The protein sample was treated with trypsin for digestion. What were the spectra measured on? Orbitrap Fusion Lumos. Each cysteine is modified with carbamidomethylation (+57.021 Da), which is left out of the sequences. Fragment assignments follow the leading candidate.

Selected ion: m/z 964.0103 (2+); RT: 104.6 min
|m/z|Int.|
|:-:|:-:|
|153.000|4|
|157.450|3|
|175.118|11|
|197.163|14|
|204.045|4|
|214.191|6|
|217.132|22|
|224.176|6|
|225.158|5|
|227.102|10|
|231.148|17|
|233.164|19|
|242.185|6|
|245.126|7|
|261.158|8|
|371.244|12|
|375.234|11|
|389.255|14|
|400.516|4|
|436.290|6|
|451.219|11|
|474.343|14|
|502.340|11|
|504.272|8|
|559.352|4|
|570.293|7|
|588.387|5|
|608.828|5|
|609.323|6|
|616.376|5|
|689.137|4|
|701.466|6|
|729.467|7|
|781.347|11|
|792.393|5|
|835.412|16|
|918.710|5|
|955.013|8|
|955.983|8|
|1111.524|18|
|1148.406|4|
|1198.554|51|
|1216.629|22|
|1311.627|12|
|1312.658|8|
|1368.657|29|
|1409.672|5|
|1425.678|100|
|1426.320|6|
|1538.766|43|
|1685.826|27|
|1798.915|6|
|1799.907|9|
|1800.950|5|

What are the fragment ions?
175.118 y1 +R | 375.234 y3 +SL | 504.272 y4 +E | 835.412 y7 +TTE | 1111.524 y9 +FE | 1198.554 y10 +S | 1311.627 y11 +L | 1368.657 y12 +G | 1425.678 y13 +G | 1538.766 y14 +I | 1685.826 y15 +F | 1798.915 y16 +L | 242.185 b2 +KL | 389.255 b3 +F | 502.340 b4 +I | 559.352 b5 +G | 616.376 b6 +G | 729.467 b7 +L | 224.176 b2-18 | 225.158 b2-17 | 371.244 b3-18 | 214.191 a2 | 474.343 a4 | 588.387 a6 | 701.466 a7 | 955.013 prec-18^2+ | 233.164 internal LF-28 | 261.158 internal LF | 1799.907 y16 13C

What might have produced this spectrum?
KLFIGGLSFETTEESLR
Probability: 99%

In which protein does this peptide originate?
Heterogeneous nuclear ribonucleoproteins A2/B1 (HNRNPA2B1, P22626), residues 22 to 38.

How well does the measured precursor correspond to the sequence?
That is an error of -2.0 ppm, since the calculated m/z is 964.0122.

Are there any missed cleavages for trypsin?
No cut occurred after K1, so the count is 1.